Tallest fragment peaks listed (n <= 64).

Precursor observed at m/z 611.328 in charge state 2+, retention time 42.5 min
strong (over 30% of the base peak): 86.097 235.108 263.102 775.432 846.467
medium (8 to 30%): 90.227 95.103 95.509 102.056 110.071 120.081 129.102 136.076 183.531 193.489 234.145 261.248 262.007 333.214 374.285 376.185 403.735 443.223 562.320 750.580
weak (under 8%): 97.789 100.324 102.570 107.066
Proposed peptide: DFIAGGVSAAVSK
Conf.: 0.99
Also possible: none close
Elemental formula: C54H88N14O18
Monoisotopic mass: 1220.6401 Da
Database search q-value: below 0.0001
Precursor neutral mass: 1220.641 Da
Order not fixed by the main ion series: D1-F2, G5-V7, S8-A10, S12-K13
Ions assigned:
ion	m/z
imm(L/I)	86.097
b2	263.102
a2	235.108
y10	846.467
y9	775.432
b3	376.185
y2	234.145
y1-H2O	129.102
y6	562.320
imm(F)	120.081
y3	333.214

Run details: The sample is from Diaphorina citri. The proteins were cleaved with trypsin. Mass spectrometer: Q Exactive.